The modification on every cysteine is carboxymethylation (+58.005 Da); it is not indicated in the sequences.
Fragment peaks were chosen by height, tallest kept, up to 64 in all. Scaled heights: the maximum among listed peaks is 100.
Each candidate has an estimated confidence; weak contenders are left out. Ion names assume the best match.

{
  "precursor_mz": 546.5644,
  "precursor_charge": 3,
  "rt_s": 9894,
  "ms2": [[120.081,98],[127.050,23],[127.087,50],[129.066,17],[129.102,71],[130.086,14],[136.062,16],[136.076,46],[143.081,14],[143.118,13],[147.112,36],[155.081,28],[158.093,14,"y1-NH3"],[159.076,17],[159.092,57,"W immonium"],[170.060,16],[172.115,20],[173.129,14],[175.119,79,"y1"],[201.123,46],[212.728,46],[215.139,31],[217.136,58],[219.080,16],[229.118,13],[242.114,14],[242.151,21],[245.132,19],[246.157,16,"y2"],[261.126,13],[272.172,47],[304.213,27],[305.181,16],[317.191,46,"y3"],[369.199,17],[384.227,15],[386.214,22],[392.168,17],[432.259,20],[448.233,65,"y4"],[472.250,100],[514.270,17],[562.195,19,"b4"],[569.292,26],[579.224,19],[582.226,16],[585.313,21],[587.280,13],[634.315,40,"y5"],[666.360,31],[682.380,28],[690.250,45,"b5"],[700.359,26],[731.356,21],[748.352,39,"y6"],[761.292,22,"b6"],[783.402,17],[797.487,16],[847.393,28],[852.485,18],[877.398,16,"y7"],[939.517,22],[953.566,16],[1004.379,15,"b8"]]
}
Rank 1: RDCEQAENWMAAR, almost certain, 99%
Modifications: only the fixed ones | Chemical formula: C65H100N22O24S2 | Intensity explained: 25% | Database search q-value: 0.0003 | Precursor neutral mass: 1636.671 Da | Peptide ends: one end was not made by the enzyme

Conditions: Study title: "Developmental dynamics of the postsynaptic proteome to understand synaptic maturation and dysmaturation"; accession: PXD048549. Species in the dataset: Callithrix jacchus and Mus musculus. The digest was prepared with trypsin. The peptide ions were fragmented by HCD; the mass spectrometer was Q Exactive HF-X.